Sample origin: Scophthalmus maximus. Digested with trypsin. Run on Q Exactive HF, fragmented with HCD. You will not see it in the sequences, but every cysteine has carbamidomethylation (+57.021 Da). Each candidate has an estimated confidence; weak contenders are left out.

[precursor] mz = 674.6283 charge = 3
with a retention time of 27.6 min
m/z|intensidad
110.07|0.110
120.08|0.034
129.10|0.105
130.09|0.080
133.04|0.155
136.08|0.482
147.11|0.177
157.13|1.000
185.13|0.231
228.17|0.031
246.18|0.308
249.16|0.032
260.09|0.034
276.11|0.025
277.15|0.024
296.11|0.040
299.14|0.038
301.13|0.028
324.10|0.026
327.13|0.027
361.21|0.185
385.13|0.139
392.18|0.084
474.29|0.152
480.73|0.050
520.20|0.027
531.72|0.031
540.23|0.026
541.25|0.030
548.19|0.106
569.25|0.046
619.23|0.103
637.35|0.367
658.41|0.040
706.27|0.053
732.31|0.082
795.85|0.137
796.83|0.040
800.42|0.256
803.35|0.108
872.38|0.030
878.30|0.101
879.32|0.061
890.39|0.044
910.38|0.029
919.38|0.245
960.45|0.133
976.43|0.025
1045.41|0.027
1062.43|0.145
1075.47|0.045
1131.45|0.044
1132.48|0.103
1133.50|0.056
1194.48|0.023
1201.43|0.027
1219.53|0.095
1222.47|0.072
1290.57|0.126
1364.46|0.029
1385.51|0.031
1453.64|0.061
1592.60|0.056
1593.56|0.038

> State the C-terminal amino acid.
K, lysine.

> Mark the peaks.
imm H 110.07, y1-H2O 129.10, y1-NH3 130.09, imm C(cam) 133.04, imm Y 136.08, y1 147.11, a2 157.13, b2 185.13, y2-H2O 228.17, y2 246.18, internal-YI-CO 249.16, internal-SGD 260.09, internal-YI 277.15, internal-CY-CO 296.11, internal-YY-CO 299.14, internal-CY 324.10, internal-YY 327.13, y3 361.21, internal-SCH 385.13, internal-YID 392.18, y4 474.29, y7++ 480.73, b10++ 531.72, a5 541.25, internal-SCHY 548.19, b5 569.25, y5 637.35, b6 732.31, y13++ 795.85, y6 800.42, b7 803.35, b8-H2O 872.38, b8 890.39, y15-H2O++ 910.38, y15++ 919.38, y7 960.45, b10 1062.43, y8 1075.47, y10 1219.53, b11 1222.47, y11 1290.57, b12 1385.51, y12 1453.64

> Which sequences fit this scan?
AISCHYASGDCYYIDVK
Certainty: 99%

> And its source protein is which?
Phytanoyl-CoA dioxygenase, peroxisomal (PHYH, A0A8D3AKI1), residues 331 to 347 (shared; other genes: 1).

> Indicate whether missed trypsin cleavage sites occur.
Missed cleavages: none.